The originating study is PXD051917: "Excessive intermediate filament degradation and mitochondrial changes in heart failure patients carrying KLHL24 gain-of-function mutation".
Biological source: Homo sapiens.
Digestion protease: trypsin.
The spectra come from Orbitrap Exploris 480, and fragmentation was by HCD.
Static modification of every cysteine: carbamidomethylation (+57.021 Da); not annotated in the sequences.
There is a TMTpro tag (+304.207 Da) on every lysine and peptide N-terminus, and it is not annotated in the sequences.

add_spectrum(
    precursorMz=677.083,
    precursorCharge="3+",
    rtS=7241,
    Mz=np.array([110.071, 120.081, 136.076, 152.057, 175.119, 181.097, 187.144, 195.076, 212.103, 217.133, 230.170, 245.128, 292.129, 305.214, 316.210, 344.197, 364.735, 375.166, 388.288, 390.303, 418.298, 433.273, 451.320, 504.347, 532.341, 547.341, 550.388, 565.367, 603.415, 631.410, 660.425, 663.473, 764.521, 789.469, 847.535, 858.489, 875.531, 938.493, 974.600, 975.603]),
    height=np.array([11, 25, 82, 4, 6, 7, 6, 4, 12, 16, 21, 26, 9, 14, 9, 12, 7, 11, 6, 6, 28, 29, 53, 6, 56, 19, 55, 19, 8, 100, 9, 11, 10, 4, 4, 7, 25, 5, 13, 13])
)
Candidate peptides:
* QVVPFVYQTIVK, probability 99%
Elemental formula: C85[13C]14H159N17[15N]4O23
Calculated mass: 2028.2269 Da
Intensity explained: 74%
Bond coverage: 9 of 11
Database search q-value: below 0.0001
Source protein: 5'-3' exoribonuclease 1 (XRN1, Q8IZH2)
Protein positions: 823-834
Peak assignments: imm. F 120.081 | imm. Y 136.076 | PF-CO internal 217.133 | PF internal 245.128 | YQ internal 292.129 | cleaved tag 305.214 | VPF internal 344.197 | b(1) 433.273 | y(1) 451.320 | a(2) 504.347 | b(2) 532.341 | y(2) 550.388 | a(3) 603.415 | b(3) 631.410 | y(3) 663.473 | y(4) 764.521 | a(5) 847.535 | b(5) 875.531 | b(6) 974.600 | b(6) isotope 975.603